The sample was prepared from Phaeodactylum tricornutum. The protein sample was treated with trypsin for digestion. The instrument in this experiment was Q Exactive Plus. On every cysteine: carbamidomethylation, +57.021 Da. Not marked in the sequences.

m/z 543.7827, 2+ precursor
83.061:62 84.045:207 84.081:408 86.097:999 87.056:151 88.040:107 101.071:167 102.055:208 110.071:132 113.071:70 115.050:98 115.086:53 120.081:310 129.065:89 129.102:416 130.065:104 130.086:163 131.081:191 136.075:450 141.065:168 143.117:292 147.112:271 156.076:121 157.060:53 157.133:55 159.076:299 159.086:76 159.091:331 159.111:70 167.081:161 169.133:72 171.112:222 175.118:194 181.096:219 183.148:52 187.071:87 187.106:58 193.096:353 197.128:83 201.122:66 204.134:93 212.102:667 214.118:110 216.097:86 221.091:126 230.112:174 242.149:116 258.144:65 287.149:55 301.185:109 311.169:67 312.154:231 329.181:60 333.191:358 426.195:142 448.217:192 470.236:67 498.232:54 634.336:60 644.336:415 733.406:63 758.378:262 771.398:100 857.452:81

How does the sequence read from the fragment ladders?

The precursor m/z of 543.7827 at charge 2+ translates to a neutral mass of 1085.551 Da.

y series (read from the C-terminus; start 19.018, water plus a proton):
y1 147.112: +128.094 = K
y2 333.191: +186.079 = W
y3 448.217: +115.026 = D
y5 644.336: +196.119 = a mass that would fit P + V
y6 758.378: +114.042 = N
y7 857.452: +99.074 = V
Between the last y ion and the whole peptide (MH+): 229.11 = a mass that would fit Q + T

b series, read from the N-terminus, starting from a proton (1.007):
b2 159.076: +158.069 = a mass that would fit A + S, or G + T
b3 230.112: +71.036 = A
b4 329.181: +99.069 = V

Together the steps give <gap 158.069>AVN<gap 196.119>DWK, with each open stretch written as its mass.

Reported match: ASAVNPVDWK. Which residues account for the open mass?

AS accounts for the 158.069 gap (calc. 158.069).
PV accounts for the 196.119 gap (calc. 196.121).
Its calculated mass is 1085.551 Da, and the precursor gives 1085.551.

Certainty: 0.99
Labelled peaks: 212.102 b3-H2O | 129.102 y1-H2O | 644.336 y5 | 84.081 immonium K-NH3 | 333.191 y2 | 159.091 immonium W | 159.076 b2 | 147.112 y1 | 758.378 y6 | 312.154 internal PVD | 448.217 y3 | 131.081 a2 | 230.112 b3 | 141.065 b2-H2O | 130.086 y1-NH3 | 87.056 immonium N | 426.195 b5-NH3 | 301.185 a4 | 88.040 immonium D | 857.452 y7 | 311.169 b4-H2O | 258.144 internal SAV | 329.181 b4 | 498.232 internal PVDW